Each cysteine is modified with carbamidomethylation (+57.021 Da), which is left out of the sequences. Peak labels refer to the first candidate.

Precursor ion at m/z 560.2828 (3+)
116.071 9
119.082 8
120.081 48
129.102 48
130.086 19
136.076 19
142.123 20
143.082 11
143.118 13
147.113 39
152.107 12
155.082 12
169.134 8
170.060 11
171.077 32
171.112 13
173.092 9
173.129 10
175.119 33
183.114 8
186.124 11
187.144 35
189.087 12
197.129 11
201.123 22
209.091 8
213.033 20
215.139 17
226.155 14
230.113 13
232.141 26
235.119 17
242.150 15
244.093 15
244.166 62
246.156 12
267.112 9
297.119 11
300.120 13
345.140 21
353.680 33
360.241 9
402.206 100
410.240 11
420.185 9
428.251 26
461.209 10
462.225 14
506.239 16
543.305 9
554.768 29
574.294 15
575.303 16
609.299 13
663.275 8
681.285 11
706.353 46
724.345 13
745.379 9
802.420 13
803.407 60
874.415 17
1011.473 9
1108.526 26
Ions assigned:
mz,ion
147.113,y1 +K
244.166,y2 +P
428.251,y4 +PS
745.379,y7 +TSE
874.415,y8 +E
1011.473,y9 +H
506.239,y9(2+)
1108.526,y10 +P
554.768,y10(2+)
215.139,b2 +LT
129.102,y1-18
130.086,y1-17
226.155,y2-18
410.240,y4-18
724.345,y13-17(2+)
197.129,b2-18
187.144,a2
345.140,internal-TQD
681.285,internal-PHETSE
Possible sequences:
* LTQDLPHETSEPSPK (0.99)
PTMs: none
Theoretical neutral mass: 1677.8210 Da
Explained intensity: 34%
Bond coverage: 8 of 14
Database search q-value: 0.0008
Protein match: Phosphoinositide phospholipase C (CELE_R06B9.5, Q9U397)
Taxon: Caenorhabditis elegans
Precursor neutral mass: 1677.827 Da

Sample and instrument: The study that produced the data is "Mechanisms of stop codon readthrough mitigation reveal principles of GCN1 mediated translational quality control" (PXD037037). Species listed for the study: Caenorhabditis elegans and Homo sapiens. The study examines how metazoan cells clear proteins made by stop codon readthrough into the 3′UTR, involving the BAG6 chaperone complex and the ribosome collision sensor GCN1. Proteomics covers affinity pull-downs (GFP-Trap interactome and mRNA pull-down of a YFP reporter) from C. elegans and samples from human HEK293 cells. Enzyme: trypsin. The mass spectrometer used was Q Exactive HF, with HCD as the fragmentation method.